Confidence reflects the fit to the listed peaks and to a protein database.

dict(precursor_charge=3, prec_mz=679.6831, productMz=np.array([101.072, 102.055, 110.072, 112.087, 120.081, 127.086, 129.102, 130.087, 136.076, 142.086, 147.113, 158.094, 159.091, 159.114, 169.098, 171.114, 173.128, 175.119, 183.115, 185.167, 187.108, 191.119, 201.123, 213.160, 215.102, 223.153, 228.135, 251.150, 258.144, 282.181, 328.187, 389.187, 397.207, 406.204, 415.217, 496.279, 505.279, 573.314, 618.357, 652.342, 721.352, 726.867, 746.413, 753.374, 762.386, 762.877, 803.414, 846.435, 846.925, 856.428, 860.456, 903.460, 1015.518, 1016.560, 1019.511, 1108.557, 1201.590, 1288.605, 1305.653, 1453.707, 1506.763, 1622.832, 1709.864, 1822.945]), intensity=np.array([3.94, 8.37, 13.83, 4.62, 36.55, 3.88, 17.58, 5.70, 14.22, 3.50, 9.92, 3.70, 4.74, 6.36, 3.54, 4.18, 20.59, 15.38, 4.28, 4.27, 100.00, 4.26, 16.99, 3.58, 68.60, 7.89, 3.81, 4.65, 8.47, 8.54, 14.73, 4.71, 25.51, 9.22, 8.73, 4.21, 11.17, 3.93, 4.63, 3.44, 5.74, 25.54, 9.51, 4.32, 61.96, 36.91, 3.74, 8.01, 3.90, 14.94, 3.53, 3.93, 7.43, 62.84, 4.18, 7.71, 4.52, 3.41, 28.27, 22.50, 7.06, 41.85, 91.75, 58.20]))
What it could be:
1. DVLSVAFSSDNRQIVSGSR	confident
Calculated mass: 2036.0287 Da; Error: -0.6 ppm; Backbone bonds with an ion: 12 of 18; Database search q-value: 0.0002; Source protein: Small ribosomal subunit protein RACK1 (Rack1, P63245); Location: 107-125; Species: Rattus norvegicus
Assigned peaks: 101.07: Q immonium, 112.09: R-17 immonium, 120.08: F immonium, 158.09: y1-17, 171.11: internal-VA, 173.13: internal-LS-28, 175.12: y1, 183.12: internal-LS-18, 185.17: internal-VL-28, 187.11: a2, 201.12: internal-LS, 213.16: internal-VL, 215.10: b2, 258.14: internal-SVA, 328.19: b3, 397.21: b4-18, 406.20: y4, 415.22: b4, 496.28: b5-18, 505.28: y5, 618.36: y6, 726.87: y13^2, 746.41: y7, 753.37: y14-18^2, 762.39: y14^2, 803.41: y15-17^2, 846.44: y16-18^2, 846.93: y16-17^2, 903.46: y17-17^2, 1016.56: y9, 1201.59: y11-17, 1288.61: y12-17, 1305.65: y12, 1622.83: y15, 1709.86: y16, 1822.95: y17

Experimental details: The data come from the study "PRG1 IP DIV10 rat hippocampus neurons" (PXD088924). Sample source (organism): Rattus norvegicus. Sample conditions: material: primary hippocampal neurons, immunoprecipitate; time: 10 days in vitro. Digested with trypsin. Mass spectrometer: Q Exactive HF-X. Where isotope peaks gave a fragment's charge, it was converted to its singly charged m/z.